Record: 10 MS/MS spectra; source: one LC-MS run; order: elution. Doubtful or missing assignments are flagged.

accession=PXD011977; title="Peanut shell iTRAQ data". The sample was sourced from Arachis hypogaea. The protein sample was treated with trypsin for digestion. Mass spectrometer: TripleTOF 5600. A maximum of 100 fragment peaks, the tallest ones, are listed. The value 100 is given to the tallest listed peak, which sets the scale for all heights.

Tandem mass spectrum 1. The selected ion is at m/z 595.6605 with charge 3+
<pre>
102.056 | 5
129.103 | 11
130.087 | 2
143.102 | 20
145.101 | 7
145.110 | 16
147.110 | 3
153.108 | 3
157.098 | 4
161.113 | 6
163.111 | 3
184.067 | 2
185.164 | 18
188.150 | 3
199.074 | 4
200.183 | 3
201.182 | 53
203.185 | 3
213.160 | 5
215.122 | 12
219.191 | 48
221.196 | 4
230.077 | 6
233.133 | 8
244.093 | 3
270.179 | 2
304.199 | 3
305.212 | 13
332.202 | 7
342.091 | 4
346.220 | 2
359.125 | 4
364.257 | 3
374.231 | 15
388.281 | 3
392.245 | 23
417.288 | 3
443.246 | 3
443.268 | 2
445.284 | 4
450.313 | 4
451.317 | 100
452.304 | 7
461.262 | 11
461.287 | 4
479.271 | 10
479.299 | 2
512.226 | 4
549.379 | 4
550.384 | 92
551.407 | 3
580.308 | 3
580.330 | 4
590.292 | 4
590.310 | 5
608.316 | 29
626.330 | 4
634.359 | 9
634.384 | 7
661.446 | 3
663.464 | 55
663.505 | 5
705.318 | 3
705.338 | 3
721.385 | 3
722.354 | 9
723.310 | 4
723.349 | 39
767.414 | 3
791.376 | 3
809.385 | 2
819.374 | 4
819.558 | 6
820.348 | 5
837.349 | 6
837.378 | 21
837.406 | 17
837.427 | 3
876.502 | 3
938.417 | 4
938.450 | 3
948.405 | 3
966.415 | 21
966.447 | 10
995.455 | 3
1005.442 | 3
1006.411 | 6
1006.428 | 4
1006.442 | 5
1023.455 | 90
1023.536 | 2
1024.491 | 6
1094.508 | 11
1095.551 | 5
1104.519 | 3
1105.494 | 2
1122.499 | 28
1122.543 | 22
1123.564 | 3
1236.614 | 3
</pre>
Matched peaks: 102.056 immonium E, 129.103 int GV-CO, 157.098 int GV, 185.164 int VI-CO, 213.160 int VI, 230.077 int N(deam)N, 244.093 int NE, 270.179 int GVI, 305.212 tag ion, 364.257 a1, 392.245 b1, 451.317 y1, 461.262 b2-H2O, 479.271 b2, 550.384 y2, 580.330 a3, 590.310 b3-H2O, 608.316 b3, 663.464 y3, 705.338 b4-H2O, 723.349 b4, 819.374 b5-H2O, 819.558 y5, 820.348 b5-NH3, 837.378 b5, 948.405 b6-H2O, 966.447 b6, 995.455 a7, 1005.442 b7-H2O, 1006.428 b7-NH3, 1023.455 b7, 1104.519 b8-H2O, 1105.494 b8-NH3, 1122.543 b8
Best match: (itraq8)-SSEN(deam)NEGVIVK(itraq8)
Probability: 0.85
Could also be: (itraq8)-SSENN(deam)EGVIVK(itraq8) 0.10
Neutral mass: 1783.960 Da

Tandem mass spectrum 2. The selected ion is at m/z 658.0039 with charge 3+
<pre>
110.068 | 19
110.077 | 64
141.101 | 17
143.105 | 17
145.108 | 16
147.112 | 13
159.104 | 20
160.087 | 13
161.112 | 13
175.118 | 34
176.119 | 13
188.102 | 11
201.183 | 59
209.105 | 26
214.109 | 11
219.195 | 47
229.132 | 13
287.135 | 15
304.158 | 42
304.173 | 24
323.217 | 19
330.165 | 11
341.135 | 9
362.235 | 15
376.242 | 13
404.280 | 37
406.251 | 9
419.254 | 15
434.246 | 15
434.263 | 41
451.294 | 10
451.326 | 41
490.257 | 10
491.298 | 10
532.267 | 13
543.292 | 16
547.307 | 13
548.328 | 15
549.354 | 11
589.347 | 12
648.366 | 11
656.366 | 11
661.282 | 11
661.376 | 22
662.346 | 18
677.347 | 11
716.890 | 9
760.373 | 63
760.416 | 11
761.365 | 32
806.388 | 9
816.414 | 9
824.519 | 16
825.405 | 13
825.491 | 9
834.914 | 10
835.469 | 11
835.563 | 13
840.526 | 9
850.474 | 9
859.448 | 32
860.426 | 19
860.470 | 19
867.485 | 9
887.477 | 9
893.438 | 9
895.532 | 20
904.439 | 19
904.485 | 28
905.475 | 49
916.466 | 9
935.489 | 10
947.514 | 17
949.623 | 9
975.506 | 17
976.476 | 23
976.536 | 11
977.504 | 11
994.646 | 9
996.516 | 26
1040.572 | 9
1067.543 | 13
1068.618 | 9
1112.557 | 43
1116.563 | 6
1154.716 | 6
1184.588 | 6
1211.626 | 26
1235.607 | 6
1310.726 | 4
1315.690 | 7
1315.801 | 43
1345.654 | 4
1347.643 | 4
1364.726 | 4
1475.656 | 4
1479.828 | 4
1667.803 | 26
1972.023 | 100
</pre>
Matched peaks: 175.118 y1, 287.135 y2-NH3, 304.158 y2, 434.263 b1, 532.267 y4, 661.376 b3, 760.373 y6, 859.448 y7, 904.485 b5, 975.506 b6, 996.516 y8, 1067.543 y9, 1112.557 b7, 1211.626 b8, 1310.726 b9
Best match: (itraq8)-ELNQDAHVVELDER as its M+1 isotope
Probability: 0.99
Neutral mass: 1970.990 Da (M+1 peak)

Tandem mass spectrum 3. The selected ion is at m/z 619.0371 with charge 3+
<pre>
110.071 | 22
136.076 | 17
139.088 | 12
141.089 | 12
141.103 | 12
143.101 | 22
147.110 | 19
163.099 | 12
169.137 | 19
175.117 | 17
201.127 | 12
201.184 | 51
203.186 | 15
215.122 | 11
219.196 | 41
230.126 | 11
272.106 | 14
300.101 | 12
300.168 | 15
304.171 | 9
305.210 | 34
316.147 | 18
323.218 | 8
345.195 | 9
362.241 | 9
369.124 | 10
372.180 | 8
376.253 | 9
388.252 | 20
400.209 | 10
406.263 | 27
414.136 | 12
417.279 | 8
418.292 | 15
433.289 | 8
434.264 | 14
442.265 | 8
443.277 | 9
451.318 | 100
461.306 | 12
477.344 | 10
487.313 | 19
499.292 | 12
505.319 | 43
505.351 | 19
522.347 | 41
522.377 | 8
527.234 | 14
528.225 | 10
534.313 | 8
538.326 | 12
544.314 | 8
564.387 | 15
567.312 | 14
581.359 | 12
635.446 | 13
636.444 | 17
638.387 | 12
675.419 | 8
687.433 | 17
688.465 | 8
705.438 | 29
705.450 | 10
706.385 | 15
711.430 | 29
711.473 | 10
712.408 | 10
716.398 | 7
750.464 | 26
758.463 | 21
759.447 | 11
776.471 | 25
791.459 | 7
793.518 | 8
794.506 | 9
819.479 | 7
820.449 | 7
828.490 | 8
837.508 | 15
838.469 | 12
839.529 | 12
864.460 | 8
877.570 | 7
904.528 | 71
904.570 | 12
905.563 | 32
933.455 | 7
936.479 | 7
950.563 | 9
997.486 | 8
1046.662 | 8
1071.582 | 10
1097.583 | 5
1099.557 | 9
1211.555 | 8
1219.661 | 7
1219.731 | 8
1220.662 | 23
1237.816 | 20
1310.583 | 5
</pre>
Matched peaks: 305.210 tag ion, 316.147 int ISD, 406.263 b1, 451.318 y1, 487.313 b2-H2O, 505.319 b2, 522.347 y2, 635.446 y3, 687.433 b4-H2O, 705.450 b4, 750.464 y4, 758.463 b5-H2O, 776.471 b5, 819.479 y5-H2O, 837.508 y5, 904.528 b6, 1219.661 b9, 1220.662 b9 isotope
Best match: (itraq8)-TVISAQISDIAK(itraq8) as its M+1 isotope
Probability: 0.98
Source protein: Alpha-galactosidase (Ahy_B10g101837, A0A444X0K5)
Neutral mass: 1854.089 Da (M+1 peak)

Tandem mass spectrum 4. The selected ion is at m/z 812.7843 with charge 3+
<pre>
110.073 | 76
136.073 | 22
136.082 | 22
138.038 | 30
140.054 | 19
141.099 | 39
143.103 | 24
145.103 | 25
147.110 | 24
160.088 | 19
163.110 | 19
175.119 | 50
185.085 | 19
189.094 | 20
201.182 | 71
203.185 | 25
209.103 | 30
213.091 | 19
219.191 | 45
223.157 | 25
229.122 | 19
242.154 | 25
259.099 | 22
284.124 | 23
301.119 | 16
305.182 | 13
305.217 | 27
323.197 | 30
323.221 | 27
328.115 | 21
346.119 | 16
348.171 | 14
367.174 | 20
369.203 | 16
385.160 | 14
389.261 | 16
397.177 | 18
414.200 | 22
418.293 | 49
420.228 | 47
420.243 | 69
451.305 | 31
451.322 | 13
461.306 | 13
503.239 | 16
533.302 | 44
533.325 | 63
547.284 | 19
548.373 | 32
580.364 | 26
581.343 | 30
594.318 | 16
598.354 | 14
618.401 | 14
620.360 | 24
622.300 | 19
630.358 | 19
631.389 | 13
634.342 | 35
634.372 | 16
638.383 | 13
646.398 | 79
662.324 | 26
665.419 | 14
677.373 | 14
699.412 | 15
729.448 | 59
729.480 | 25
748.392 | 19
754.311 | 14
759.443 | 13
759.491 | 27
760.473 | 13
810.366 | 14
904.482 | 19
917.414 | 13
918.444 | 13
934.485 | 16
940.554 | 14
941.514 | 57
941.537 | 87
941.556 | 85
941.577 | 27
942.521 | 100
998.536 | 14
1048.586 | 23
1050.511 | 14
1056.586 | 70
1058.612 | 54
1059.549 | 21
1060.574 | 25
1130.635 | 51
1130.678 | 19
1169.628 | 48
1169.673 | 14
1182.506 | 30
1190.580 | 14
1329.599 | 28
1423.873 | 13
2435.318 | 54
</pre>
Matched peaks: 110.073 immonium H, 175.119 y1, 414.200 int LQGD, 420.243 b1, 533.325 b2, 618.401 a3, 631.389 y5, 634.342 b9++, 646.398 b3, 748.392 b11++, 759.491 b4, 941.537 y8, 1056.586 y9, 1130.635 b8, 1169.673 y10
Best match: (itraq8)-N(deam)LILQGDAHIDPNVLQ(deam)LTR
Probability: 0.75
Could also be: (itraq8)-N(deam)LILQGDAHIDPN(deam)VLQLTR 0.25
Neutral mass: 2435.331 Da

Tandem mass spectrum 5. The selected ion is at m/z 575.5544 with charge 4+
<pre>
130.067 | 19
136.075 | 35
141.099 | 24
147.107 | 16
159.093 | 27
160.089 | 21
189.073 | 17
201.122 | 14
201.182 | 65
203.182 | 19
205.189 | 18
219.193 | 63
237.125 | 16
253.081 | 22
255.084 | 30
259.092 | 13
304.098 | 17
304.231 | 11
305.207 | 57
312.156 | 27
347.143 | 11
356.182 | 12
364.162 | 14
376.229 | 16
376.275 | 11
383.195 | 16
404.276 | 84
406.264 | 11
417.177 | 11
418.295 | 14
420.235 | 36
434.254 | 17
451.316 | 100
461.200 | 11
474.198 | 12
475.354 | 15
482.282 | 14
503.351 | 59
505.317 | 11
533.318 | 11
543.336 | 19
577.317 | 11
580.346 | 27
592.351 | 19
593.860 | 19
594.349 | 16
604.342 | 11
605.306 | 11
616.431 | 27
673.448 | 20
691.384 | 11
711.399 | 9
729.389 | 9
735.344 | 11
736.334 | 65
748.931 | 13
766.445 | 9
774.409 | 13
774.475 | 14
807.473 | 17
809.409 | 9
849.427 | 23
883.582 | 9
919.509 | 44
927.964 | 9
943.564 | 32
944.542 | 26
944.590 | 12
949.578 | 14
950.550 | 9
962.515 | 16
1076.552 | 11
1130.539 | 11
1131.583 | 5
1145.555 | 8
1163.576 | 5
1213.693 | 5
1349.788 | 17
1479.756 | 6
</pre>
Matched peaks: 159.093 immonium W, 420.235 b1, 451.316 y1, 736.334 b4, 807.473 y4, 849.427 b5, 949.578 y6, 962.515 b6, 1076.552 b7, 1145.555 b8-H2O, 1163.576 b8
Best match: (itraq8)-DSNDILNSWAANLEK(itraq8) as its M+1 isotope
Probability: 0.70
Could also be: (itraq8)-DSNDILNSWAAN(deam)LEK(itraq8) 0.30
Neutral mass: 2298.188 Da (M+1 peak)

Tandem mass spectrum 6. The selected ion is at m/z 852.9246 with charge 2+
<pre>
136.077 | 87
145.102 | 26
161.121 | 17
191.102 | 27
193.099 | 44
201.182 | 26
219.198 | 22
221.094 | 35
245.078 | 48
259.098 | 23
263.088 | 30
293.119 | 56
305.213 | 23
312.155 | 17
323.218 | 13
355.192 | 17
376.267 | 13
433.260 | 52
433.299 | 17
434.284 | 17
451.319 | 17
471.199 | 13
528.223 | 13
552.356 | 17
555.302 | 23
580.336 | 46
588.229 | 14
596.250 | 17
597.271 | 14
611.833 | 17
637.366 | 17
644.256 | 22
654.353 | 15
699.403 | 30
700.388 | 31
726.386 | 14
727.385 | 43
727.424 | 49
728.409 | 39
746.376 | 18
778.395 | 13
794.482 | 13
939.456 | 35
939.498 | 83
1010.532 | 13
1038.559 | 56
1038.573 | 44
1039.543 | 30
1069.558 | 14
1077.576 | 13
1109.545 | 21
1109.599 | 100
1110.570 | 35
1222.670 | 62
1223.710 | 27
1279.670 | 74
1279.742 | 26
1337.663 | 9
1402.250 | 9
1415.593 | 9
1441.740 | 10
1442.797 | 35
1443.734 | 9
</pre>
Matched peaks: 136.077 immonium Y, 245.078 y2-H2O, 263.088 y2, 305.213 tag ion, 312.155 int PDV, 580.336 b2, 596.250 y5, 699.403 a3, 939.498 b5, 1038.559 b6, 1109.599 b7, 1222.670 b8
Best match: (itraq8)-QFFPDVAIGYED
Probability: 0.99
Neutral mass: 1703.835 Da
Termini: one end was not made by the enzyme

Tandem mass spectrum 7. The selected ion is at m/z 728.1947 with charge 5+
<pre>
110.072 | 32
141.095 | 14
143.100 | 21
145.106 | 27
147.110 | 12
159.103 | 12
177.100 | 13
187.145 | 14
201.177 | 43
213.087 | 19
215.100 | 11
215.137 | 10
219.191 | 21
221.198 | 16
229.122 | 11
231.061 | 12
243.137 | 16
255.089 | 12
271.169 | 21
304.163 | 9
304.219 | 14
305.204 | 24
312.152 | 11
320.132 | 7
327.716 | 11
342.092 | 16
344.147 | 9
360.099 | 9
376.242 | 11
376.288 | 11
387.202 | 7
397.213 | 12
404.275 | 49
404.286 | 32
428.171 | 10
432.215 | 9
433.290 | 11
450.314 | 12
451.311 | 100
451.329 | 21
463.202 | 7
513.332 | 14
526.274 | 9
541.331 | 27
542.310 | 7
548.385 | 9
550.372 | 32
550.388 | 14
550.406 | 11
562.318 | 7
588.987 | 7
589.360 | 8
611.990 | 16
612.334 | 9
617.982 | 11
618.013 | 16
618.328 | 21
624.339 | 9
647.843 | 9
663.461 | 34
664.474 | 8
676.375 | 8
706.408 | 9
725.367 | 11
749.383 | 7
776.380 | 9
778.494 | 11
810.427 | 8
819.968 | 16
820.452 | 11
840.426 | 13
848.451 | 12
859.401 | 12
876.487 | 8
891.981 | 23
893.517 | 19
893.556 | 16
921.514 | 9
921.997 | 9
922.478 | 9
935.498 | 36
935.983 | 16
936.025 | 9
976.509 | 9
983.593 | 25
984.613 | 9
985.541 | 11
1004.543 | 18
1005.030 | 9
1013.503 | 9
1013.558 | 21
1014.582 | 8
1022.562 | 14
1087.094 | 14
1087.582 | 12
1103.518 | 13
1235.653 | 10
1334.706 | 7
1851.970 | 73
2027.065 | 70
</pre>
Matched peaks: 110.072 immonium H, 271.169 b2++, 304.163 int VGF, 327.716 b3++, 342.092 int EN(deam)D-H2O, 360.099 int EN(deam)D, 376.288 a1, 404.286 b1, 451.311 y1, 541.331 b2, 550.388 y2, 663.461 y3, 778.494 y4, 819.968 b12++, 876.487 y5-NH3, 891.981 b14++, 893.517 y5, 935.498 b15++, 976.509 b16-NH3++, 983.593 b6, 1004.543 y6-H2O, 1005.030 b17-NH3++, 1013.558 b17++, 1022.562 y6, 1087.094 b18++, 1851.970 b15-H2O
Best match: (itraq8)-VHILTDGRDVLDGSSVGFVETLEN(deam)DLVK(itraq8)
Probability: 0.90
Source protein: 2,3-bisphosphoglycerate-independent phosphoglycerate mutase (Ahy_B04g071677, A0A444ZLA4)
Neutral mass: 3635.937 Da

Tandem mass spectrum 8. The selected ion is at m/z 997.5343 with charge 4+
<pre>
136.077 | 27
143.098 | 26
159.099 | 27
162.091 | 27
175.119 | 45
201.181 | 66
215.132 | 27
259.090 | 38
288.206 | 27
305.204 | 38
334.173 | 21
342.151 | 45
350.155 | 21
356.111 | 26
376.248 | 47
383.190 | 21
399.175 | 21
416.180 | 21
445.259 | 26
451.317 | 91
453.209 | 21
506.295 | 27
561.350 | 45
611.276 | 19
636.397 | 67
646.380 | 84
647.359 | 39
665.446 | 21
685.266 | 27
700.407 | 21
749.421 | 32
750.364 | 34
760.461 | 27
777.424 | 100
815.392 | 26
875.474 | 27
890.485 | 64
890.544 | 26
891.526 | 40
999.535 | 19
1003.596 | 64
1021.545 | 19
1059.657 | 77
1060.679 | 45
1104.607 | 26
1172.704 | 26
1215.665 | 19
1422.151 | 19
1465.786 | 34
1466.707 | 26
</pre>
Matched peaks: 136.077 immonium Y, 376.248 b1, 383.190 int VADP, 451.317 y1, 636.397 y3, 646.380 b5, 760.461 y12++, 777.424 b6, 1003.596 b8, 1059.657 y8
Best match: (itraq8)-AGGVGMILTNNEEYGEELVADPHLLPAAALGQK(itraq8) as its M+1 isotope
Probability: 0.65
Could also be: (itraq8)-AGGVGMILTN(deam)NEEYGEELVADPHLLPAAALGQK(itraq8) 0.10; (itraq8)-AGGVGMILTNN(deam)EEYGEELVADPHLLPAAALGQK(itraq8) 0.10
Neutral mass: 3986.108 Da (M+1 peak)

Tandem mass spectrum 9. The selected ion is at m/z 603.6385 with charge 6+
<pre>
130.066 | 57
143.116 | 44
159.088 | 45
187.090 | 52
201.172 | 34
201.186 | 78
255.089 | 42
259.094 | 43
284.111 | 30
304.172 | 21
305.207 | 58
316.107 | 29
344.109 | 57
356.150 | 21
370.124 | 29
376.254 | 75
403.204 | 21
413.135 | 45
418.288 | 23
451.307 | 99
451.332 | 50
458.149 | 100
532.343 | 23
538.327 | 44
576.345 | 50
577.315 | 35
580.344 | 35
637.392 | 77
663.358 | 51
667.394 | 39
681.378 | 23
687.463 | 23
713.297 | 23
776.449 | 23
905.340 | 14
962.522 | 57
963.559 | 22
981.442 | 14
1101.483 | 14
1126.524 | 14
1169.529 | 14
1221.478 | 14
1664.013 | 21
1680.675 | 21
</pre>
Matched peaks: 376.254 b1, 663.358 b4, 667.394 y3, 776.449 b5, 962.522 b7
Best match: (itraq8)-AAESLADPEEYPNLFDDWQVALAVESK(itraq8) as its M+1 isotope
Probability: 0.35
Could also be: (itraq8)-AAESLADPEEYPN(deam)LFDDWQVALAVESK(itraq8) 0.20
Neutral mass: 3615.787 Da (M+1 peak)

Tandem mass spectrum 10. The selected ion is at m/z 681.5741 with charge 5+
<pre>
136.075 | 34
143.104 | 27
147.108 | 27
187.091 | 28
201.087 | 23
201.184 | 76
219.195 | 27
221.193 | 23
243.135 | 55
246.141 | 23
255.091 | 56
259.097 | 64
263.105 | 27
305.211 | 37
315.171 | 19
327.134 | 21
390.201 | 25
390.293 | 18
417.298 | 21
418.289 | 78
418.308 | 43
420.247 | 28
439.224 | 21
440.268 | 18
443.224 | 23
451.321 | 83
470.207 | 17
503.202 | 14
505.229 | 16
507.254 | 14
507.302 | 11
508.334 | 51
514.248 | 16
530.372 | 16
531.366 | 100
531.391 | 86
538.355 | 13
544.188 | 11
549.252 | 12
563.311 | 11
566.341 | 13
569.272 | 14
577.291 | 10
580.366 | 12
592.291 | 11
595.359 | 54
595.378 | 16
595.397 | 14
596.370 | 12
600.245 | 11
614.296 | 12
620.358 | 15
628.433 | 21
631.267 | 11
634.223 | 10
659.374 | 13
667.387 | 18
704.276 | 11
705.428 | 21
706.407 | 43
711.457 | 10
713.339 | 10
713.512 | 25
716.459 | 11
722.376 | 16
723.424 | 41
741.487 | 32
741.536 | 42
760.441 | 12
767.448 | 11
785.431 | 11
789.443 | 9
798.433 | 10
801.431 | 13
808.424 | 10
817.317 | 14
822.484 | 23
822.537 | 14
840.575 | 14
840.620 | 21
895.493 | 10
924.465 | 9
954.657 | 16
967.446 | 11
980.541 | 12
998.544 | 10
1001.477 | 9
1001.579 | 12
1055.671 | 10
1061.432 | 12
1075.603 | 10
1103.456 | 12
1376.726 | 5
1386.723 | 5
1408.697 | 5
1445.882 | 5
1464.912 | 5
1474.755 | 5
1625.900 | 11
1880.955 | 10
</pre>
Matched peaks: 305.211 tag ion, 390.201 int LEF, 390.293 a1, 418.289 b1, 451.321 y1, 508.334 y2, 531.391 b2, 595.378 y3, 628.433 b3, 705.428 y4-H2O, 706.407 y4-NH3, 723.424 y4, 789.443 y12-H2O++, 798.433 y12++, 822.484 y5, 840.575 b5, 1055.671 b7
Best match: (itraq8)-LLPIVNTTSSDSGAFDGVLEFLVQSGK(itraq8) as its M+1 isotope
Probability: 0.85
Neutral mass: 3402.834 Da (M+1 peak)